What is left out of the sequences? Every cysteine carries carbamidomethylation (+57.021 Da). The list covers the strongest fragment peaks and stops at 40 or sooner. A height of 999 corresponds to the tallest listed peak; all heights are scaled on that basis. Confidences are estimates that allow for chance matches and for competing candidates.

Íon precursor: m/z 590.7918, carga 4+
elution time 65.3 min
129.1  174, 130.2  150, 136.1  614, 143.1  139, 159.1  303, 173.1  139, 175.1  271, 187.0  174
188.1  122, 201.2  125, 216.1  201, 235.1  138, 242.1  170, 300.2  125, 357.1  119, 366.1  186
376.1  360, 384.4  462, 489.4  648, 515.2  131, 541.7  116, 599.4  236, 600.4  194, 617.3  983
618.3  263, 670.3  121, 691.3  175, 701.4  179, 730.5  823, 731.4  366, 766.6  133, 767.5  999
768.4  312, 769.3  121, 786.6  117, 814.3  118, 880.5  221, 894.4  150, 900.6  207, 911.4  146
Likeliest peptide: KGSGQGWLTAEYAMLPAATHDR, probability 99%
Monoisotopic mass: 2359.1379 Da
Explained intensity: 38%
Backbone bonds with an ion: 8 of 21
Order not shown by the fragments: K1-G6, T9-M14, A18-D21
Explained peaks: y_7 (767.5) | Imm-Y (136.1) | y_7^2+ (384.4) | y_7 iso1 (768.4) | Imm-W (159.1) | y_1 (175.1) | y_5 (599.4) | y_8 (880.5) | b_7 (701.4) | b_6 (515.2) | y_5^2+ (300.2) | y_6 (670.3) | b_8 (814.3)

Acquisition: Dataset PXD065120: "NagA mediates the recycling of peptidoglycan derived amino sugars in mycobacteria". The analysed material came from Mycolicibacterium smegmatis. Experimental condition: material: whole cells; medium: Middlebrook 7H9; time: mid-exponential phase (OD600 0.8); genotype: wild type. Digestion enzyme: trypsin. The spectra were recorded on Orbitrap Fusion. Fragments were measured at unit resolution, so match them within 0.5 m/z.